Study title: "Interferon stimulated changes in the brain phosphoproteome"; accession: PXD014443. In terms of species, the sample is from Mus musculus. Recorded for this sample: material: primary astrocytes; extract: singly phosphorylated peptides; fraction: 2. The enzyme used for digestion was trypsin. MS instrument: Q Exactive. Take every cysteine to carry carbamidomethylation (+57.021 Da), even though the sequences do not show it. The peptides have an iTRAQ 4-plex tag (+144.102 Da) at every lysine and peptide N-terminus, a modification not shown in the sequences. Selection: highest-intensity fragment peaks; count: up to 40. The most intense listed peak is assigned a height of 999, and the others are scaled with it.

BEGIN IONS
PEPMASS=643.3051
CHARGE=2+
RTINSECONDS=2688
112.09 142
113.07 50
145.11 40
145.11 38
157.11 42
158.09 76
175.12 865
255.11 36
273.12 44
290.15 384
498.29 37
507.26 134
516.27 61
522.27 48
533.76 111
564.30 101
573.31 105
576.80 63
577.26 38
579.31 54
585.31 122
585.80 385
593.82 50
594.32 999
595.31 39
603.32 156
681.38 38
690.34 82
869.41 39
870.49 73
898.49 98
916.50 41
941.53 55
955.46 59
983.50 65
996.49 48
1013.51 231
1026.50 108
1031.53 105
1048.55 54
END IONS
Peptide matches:
1. AGS[+79.9663]RLSAEDR - fairly high
Modifications: phosphorylation on S3; Chemical formula: C45[13C]3H85N17[15N]O21P; Monoisotopic mass: 1284.5945 Da; Precursor error: +0.9 ppm; Explained intensity: 60%; Bonds covered: 4 of 9; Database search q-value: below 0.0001; Species: Mus musculus; Order taken from the database: A1-R4, S6-E8
Peak labels: 594.32 [p-H3PO4(2+)]; 175.12 [y1]; 290.15 [y2]; 1013.51 [b9-H3PO4]; 112.09 [immonium R-NH3]; 507.26 [b9-H3PO4(2+)]; 898.49 [b8-H3PO4]; 690.34 [y6]; 158.09 [y1-NH3]; 273.12 [y2-NH3]; 157.11 [y1-H2O]; 577.26 [y5]; 498.29 [b4-H3PO4]